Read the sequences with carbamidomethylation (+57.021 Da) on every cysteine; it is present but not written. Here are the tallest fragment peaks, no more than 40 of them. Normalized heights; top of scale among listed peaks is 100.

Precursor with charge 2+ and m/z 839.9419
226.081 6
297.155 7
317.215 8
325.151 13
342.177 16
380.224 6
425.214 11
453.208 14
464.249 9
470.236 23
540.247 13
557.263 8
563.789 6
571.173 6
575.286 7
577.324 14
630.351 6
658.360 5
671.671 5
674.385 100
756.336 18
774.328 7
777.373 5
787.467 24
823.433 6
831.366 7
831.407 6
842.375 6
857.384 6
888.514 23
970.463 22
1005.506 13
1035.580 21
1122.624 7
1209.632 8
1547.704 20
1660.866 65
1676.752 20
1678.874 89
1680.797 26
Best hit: QNVQSSFTLPLTSTR
Probability correct: 99%
Close rivals: n/a
PTMs: none; Monoisotopic mass: 1677.8686 Da; Share of listed intensity explained: 60%; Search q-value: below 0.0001; Protein: TonB-dependent outer membrane receptor (CCNA_02106, A0A0H3C874); Location: 499-513; Taxon: Caulobacter vibrioides; Order taken from the database: Q1-V3, T12-R15
Identified fragments:
y4: 464.249
y5: 577.324
y6: 674.385
y7: 787.467
y8: 888.514
y9: 1035.580
y10: 1122.624
y11: 1209.632
b3: 342.177
b4: 470.236
b5: 557.263
b9: 1005.506
b2-NH3: 226.081
b3-NH3: 325.151
b4-NH3: 453.208
b5-NH3: 540.247
b7-NH3: 774.328
parent: 1678.874

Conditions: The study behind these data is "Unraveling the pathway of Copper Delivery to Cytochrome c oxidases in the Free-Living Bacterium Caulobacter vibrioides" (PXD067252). The analysed material came from Caulobacter vibrioides NA1000. Experimental condition: strain: NA1000; material: whole cells. Digestion: trypsin. Analysis was carried out on timsTOF Pro.